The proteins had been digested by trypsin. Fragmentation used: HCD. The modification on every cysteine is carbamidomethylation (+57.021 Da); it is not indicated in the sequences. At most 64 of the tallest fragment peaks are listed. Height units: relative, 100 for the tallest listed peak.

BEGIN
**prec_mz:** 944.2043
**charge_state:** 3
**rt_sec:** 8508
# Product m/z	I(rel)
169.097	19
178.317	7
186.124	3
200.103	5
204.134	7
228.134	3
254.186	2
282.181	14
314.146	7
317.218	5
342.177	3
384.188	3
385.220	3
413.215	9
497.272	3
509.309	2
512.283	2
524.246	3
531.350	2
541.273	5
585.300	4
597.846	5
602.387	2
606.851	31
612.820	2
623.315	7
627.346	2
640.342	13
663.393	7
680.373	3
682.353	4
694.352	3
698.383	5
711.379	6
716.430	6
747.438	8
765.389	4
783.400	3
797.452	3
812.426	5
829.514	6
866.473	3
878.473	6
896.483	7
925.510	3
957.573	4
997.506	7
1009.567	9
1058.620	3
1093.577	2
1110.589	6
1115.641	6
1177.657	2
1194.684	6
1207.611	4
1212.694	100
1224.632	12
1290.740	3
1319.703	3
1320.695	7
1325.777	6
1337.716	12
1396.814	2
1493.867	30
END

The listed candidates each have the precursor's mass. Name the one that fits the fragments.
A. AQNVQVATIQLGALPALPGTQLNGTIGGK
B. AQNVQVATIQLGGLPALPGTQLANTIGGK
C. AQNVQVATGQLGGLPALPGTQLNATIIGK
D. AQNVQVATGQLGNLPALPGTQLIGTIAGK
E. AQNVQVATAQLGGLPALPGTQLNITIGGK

Candidate C, AQNVQVATGQLGGLPALPGTQLNATIIGK. Matching the b and y ions to the spectrum gives 9 for A, 9 for B, 27 for C, 11 for D and 8 for E.

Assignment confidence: good
Peak annotations: 204.13 [y2], 317.22 [y3], 531.35 [y5], 602.39 [y6], 716.43 [y7], 829.51 [y8], 957.57 [y9], 1058.62 [y10], 1115.64 [y11], 1212.69 [y12], 606.85 [y12++], 1325.78 [y13], 663.39 [y13++], 1396.81 [y14], 1493.87 [y15], 747.44 [y15++], 200.10 [b2], 314.15 [b3], 413.22 [b4], 541.27 [b5], 640.34 [b6], 711.38 [b7], 812.43 [b8], 997.51 [b10], 1110.59 [b11], 1224.63 [b13], 1337.72 [b14], 186.12 [y2-H2O], 1194.68 [y12-H2O], 597.85 [y12-H2O++], 524.25 [b5-NH3], 623.32 [b6-NH3], 694.35 [b7-NH3], 1207.61 [b13-NH3], 1319.70 [b14-H2O], 1320.70 [b14-NH3], 385.22 [a4], 169.10 [PA internal], 228.13 [VQ internal], 282.18 [LPA internal], 342.18 [QNV internal], 384.19 [PGTQ internal], 497.27 [PGTQL internal]